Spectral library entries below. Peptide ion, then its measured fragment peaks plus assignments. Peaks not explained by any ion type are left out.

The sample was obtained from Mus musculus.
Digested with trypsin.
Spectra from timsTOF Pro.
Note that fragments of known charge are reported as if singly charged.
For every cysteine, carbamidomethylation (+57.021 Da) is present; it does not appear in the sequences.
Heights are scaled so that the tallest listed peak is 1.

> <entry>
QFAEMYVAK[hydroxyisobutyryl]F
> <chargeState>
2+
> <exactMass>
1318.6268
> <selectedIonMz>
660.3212
(248.140, 0.11) = a2; (380.216, 0.49) = y2; (433.245, 0.06) = y3-H2O; (476.214, 0.08) = b4;
(548.306, 0.09) = int YVAK[hydroxyisobutyryl]; (550.328, 0.14) = y4; (590.232, 0.13) = b5-NH3; (607.260, 0.10) = b5;
(752.307, 0.19) = b6-H2O; (770.326, 0.22) = b6; (851.367, 0.07) = b7-H2O; (852.365, 0.15) = b7-NH3;
(869.378, 0.35) = b7; (922.418, 0.19) = b8-H2O; (923.400, 0.23) = b8-NH3; (940.427, 1.00) = b8;
(1044.504, 0.02) = y8; (1136.553, 0.02) = b9-H2O; (1154.550, 0.35) = b9
END
Conf.: 90%

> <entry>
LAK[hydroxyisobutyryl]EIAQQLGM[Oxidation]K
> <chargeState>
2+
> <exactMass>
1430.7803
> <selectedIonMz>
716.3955
(314.169, 0.07) = int EIA; (351.172, 0.04) = y3; (399.260, 0.20) = b3; (464.252, 0.06) = y4;
(528.300, 0.44) = b4; (707.404, 0.08) = prec-H2O 2+; (712.426, 0.13) = b6; (774.380, 0.05) = y7-NH3;
(791.408, 0.19) = y7; (840.473, 0.07) = b7; (904.501, 0.25) = y8; (1033.538, 0.24) = y9;
(1081.627, 0.17) = b9; (1247.665, 0.49) = y10; (1431.795, 1.00) = prec
END
Conf.: 90%